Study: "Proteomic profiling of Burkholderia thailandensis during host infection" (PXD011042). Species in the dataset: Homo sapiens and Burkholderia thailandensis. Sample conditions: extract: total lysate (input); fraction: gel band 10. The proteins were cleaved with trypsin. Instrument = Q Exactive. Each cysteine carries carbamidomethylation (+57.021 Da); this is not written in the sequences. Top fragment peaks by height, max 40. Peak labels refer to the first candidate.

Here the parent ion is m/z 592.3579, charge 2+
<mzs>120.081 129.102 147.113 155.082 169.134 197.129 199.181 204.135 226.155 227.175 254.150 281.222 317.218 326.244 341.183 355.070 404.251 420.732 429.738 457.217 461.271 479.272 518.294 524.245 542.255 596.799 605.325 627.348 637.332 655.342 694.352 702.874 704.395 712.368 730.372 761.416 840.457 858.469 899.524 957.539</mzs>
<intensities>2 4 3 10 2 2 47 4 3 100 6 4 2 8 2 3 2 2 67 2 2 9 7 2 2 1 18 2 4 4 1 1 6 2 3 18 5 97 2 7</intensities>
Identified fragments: 147.113 y1; 204.135 y2; 317.218 y3; 404.251 y4; 461.271 y5; 518.294 y6; 605.325 y7; 704.395 y8; 761.416 y9; 858.469 y10; 429.738 y10 2+; 957.539 y11; 479.272 y11 2+; 227.175 b2; 326.244 b3; 129.102 y1-H2O; 840.457 y10-H2O; 420.732 y10-H2O 2+; 199.181 a2; 155.082 internal PG; 169.134 internal VP-CO; 197.129 internal VP; 254.150 internal VPG; 341.183 internal PGVS
Proposed peptides:
- LLVPGVSGGSLGK: 99%
Modified residues: none; Molecular formula: C53H94N14O16; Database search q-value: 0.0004; Neutral mass: 1182.701 Da